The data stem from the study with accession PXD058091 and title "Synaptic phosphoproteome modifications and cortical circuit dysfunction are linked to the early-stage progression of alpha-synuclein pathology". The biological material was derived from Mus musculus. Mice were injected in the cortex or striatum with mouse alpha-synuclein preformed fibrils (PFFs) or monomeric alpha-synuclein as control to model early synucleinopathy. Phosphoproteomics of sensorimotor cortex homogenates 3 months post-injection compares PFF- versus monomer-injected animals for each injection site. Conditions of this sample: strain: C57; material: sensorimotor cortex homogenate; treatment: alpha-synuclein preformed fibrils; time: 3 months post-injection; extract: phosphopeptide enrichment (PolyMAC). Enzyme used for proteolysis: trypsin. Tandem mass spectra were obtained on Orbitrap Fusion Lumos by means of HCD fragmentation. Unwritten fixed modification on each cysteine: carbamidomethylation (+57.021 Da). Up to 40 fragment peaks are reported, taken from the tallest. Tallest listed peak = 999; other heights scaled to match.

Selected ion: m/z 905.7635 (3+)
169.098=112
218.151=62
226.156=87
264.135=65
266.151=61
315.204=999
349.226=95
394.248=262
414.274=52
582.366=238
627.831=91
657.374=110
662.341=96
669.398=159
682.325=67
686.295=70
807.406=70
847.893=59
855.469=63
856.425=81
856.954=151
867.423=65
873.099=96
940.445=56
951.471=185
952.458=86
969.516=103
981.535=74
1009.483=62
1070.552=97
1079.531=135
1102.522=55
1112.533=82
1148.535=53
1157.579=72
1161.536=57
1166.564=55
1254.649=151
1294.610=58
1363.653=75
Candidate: KPPAPPS[+79.9663]PVQSQS[+79.9663]PSTNWSPAVPAK (95%)
Molecular formula: C115H181N31O41P2
Calculated monoisotopic mass: 2714.2506 Da
Mass error: +6.6 ppm
Matched intensity: 83%
Bonds covered: 16 of 24
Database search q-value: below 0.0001
Protein: Serine/arginine repetitive matrix protein 1 (Srrm1, Q52KI8)
Position in protein: 804-828
Precursor neutral mass: 2714.269 Da
Ion assignments:
mz,ion
218.151,y2+
315.204,y3+
414.274,y4+
582.366,y6+
669.398,y7+
855.469,y8+
969.516,y9+
1070.552,y10+
1157.579,y11+
1254.649,y12+
627.831,y12++
1161.536,y21++
226.156,b2+
394.248,b4+
951.471,b9+
1079.531,b10+
1166.564,b11+
1294.610,b12+
662.341,y13-H3PO4++
1112.533,y21-H3PO4++
657.374,b7-H3PO4+
981.535,b10-H3PO4+
1148.535,b11-H2O+
1363.653,b13-H3PO4+
682.325,b13-H3PO4++
1102.522,b21-H3PO4++
873.099,precursor-H3PO4+++
169.098,internal PA
266.151,internal PPA
686.295,internal PPS[+79.9663]PVQ